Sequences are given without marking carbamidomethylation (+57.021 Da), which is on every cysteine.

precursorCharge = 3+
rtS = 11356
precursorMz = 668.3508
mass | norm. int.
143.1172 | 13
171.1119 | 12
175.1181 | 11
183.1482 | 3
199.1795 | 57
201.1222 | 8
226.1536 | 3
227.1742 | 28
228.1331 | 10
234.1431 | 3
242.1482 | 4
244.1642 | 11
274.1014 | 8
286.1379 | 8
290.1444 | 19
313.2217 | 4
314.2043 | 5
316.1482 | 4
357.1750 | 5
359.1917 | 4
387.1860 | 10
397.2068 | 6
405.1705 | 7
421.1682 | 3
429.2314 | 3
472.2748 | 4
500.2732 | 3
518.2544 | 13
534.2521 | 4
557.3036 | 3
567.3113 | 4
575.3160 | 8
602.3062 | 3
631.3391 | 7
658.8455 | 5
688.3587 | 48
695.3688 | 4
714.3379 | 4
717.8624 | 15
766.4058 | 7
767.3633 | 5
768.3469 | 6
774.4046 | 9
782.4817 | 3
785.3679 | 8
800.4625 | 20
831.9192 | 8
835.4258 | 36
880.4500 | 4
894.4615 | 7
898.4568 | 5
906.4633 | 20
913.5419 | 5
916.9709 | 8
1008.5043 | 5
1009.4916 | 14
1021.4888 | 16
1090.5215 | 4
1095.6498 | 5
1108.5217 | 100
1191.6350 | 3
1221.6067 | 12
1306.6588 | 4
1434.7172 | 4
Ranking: {"VAGLDLGADDYLPKPFSPK": "more likely than not, 70%", "VAGLDLGADDYIPKPFSPK": "less likely, 30%"}
Leucine and isoleucine cannot be told apart here.
Observed mass: 2002.031 Da
What each peak is (top candidate): 244.1642 -> y2+; 575.3160 -> y5+; 800.4625 -> y7+; 913.5419 -> y8+; 1191.6350 -> y10+; 1306.6588 -> y11+; 1434.7172 -> y13+; 717.8624 -> y13++; 774.4046 -> y14++; 831.9192 -> y15++; 916.9709 -> y17++; 171.1119 -> b2+; 228.1331 -> b3+; 880.4500 -> b17++; 226.1536 -> y2-H2O+; 557.3036 -> y5-H2O+; 143.1172 -> a2+; 242.1482 -> AGL internal; 286.1379 -> GLD internal; 357.1750 -> AGLD internal

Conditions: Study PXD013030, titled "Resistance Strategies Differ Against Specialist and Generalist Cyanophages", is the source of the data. Sample details: organism: Synechococcus; treatment: cyanophage infection. The peptides come from proteins digested with trypsin. Acquisition: HCD on Q Exactive.